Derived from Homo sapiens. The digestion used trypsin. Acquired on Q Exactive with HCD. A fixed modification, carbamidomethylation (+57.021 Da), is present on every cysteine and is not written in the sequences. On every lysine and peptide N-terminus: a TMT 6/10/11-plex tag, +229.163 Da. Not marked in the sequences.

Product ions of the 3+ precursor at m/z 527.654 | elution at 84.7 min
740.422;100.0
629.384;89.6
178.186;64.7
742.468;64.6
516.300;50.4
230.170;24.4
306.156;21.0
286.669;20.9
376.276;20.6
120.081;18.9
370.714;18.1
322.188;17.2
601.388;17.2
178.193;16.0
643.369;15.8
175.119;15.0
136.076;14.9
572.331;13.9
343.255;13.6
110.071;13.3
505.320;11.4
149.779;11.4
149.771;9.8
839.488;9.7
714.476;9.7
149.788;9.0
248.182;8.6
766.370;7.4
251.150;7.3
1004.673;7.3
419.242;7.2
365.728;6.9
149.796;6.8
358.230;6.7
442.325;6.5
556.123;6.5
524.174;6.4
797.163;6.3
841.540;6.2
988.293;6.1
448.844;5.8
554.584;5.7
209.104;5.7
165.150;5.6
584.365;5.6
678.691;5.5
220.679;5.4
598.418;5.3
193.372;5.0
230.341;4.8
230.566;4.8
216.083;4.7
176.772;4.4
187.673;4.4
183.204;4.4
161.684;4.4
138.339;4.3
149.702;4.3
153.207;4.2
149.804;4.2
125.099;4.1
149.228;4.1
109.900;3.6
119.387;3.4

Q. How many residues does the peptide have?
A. The peptide is 12 residues long.

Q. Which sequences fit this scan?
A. QTGLLVPAHIFR - confident, 99%

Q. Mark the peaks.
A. 740.422 [y(6)] | 629.384 [b(4)] | 742.468 [b(5)] | 516.300 [b(3)] | 230.170 [tag ion] | 306.156 [PAH internal] | 286.669 [y(4)(2+)] | 120.081 [immonium F] | 370.714 [y(6)(2+)] | 322.188 [y(2)] | 601.388 [a(4)] | 643.369 [y(5)] | 175.119 [y(1)] | 572.331 [y(4)] | 110.071 [immonium H] | 839.488 [y(7)] | 714.476 [a(5)] | 251.150 [HI internal] | 419.242 [PAHI internal] | 358.230 [b(1)] | 841.540 [b(6)] | 209.104 [AH internal]